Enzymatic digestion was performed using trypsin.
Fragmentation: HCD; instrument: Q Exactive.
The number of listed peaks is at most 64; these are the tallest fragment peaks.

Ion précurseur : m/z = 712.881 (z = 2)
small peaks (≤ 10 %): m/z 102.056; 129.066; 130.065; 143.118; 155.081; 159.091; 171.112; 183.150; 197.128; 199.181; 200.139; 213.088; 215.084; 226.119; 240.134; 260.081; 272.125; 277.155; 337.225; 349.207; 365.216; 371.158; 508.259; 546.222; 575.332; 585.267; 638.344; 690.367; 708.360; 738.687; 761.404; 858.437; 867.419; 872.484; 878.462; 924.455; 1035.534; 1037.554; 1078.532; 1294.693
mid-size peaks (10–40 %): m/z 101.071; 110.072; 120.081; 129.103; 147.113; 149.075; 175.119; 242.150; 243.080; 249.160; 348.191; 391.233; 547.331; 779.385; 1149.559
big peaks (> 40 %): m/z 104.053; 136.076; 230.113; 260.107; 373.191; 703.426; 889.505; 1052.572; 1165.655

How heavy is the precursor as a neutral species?
Subtract 1.00728 from the m/z and multiply the result by 2: 1423.747 Da.

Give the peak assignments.
y1 +K (147.11); y3 +PF (391.23); y4 +R (547.33); y6 +GV (703.43); y7 +W (889.51); y8 +Y (1052.57); y9 +L (1165.66); b2 +MQ (260.11); b3 +L (373.19); y1-H2O (129.10); y2-NH3 (277.16); y7-NH3 (872.48); y8-NH3 (1035.53); b2-NH3 (243.08); internal QL (242.15); imm(Q) (101.07); imm(M) (104.05); imm(F) (120.08); imm(Y) (136.08); imm(W) (159.09)

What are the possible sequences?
{"MQLYWGVRPFK": "very strong, 99%"}
Probably co-isolated: LYAAEVAMEVTTK/2 at m/z 713.37, with b3 (348.19); y3 (349.21); y6 (708.36); y8 (878.46)